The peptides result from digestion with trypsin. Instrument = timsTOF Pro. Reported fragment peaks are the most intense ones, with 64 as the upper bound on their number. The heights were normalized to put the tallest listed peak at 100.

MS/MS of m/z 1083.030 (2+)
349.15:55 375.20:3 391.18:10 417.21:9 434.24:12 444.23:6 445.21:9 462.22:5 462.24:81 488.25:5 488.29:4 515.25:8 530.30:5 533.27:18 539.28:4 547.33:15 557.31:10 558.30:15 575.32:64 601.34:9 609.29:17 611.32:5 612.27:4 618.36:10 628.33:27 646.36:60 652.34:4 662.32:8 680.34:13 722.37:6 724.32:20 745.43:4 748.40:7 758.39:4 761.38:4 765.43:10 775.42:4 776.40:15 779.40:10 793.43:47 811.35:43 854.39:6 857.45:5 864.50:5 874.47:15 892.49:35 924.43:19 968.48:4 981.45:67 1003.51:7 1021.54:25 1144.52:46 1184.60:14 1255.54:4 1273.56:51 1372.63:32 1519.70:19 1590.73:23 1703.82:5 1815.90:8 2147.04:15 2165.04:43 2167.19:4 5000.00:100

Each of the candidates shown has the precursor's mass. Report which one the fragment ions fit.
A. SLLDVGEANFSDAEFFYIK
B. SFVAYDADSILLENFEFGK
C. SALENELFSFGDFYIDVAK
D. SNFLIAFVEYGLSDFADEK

SNFLIAFVEYGLSDFADEK, labeled D. Compare the matched b and y ions: 0 for A, 0 for B, 2 for C and 21 for D.

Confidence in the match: secure
Labelled peaks: b3+ 349.15 | internal NFL 375.20 | y3+ 391.18 | a4+ 434.24 | b4-H2O+ 444.23 | b4-NH3+ 445.21 | y4+ 462.22 | b4+ 462.24 | internal NFLI 488.29 | a5+ 547.33 | b5-H2O+ 557.31 | b5-NH3+ 558.30 | b5+ 575.32 | y5+ 609.29 | a6+ 618.36 | b6+ 646.36 | y6+ 724.32 | a7+ 765.43 | b7-H2O+ 775.42 | b7-NH3+ 776.40 | b7+ 793.43 | y7+ 811.35 | a8+ 864.50 | b8+ 892.49 | y8+ 924.43 | y9+ 981.45 | b9+ 1021.54 | y10+ 1144.52 | b10+ 1184.60 | y11-H2O+ 1255.54 | y11+ 1273.56 | y12+ 1372.63 | y13+ 1519.70 | y14+ 1590.73 | b15+ 1703.82 | parent+ 2165.04